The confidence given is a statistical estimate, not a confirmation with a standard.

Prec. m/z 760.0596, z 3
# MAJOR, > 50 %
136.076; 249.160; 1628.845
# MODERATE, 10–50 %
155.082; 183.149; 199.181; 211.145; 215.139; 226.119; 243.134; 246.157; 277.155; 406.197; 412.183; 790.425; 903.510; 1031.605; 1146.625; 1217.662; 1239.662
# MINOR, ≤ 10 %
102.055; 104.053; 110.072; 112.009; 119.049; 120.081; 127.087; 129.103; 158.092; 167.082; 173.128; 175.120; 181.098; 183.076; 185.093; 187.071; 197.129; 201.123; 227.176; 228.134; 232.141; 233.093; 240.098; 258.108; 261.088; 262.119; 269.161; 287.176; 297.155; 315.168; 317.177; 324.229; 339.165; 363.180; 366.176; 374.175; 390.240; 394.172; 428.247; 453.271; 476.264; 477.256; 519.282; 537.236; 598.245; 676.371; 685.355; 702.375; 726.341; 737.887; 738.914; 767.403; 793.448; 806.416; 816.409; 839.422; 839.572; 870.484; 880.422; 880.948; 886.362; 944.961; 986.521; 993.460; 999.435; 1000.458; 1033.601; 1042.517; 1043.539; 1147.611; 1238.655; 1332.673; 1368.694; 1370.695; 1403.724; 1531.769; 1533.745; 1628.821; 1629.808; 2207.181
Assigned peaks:
175.120: y1
232.141: y2
363.180: y3
476.264: y4
676.371: y6
790.425: y7
903.510: y8
1031.605: y9
1146.625: y10
1217.662: y11
1332.673: y12
1403.724: y13
702.375: y13(2+)
737.887: y14(2+)
1531.769: y15
1628.845: y16
944.961: y18(2+)
277.155: b2
390.240: b3
519.282: b4
158.092: y1-17
806.416: y16-17(2+)
1043.539: b20-18(2+)
249.160: a2
127.087: int. PG-28
155.082: int. PG
173.128: int. SI-28
187.071: int. AD
199.181: int. II-28
201.123: int. SI
215.139: int. IE-28
226.119: int. PGA
227.176: int. II
228.134: int. IN
243.134: int. IE
258.108: int. AAD
261.088: int. EM
297.155: int. PGAA
315.168: int. ADK
374.175: int. IEM
406.197: int. YIE
412.183: int. PGAAD
428.247: int. ADKI
537.236: int. YIEM
102.055: imm(E)
104.053: imm(M)
136.076: imm(Y)
Rank 1: IYIEMPGAADADKINSIIMGR
Probability: 0.99
Calculated mass: 2277.1497 Da | Intensity explained: 70% | Cleavages seen: 18 of 20 | Protein match: Protein translocase subunit SecD (secD, S5ZWP1) | Measured neutral mass: 2277.157 Da

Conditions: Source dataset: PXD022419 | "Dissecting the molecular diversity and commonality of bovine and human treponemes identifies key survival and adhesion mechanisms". Enzymatic digestion was performed using trypsin. The data come from Q Exactive.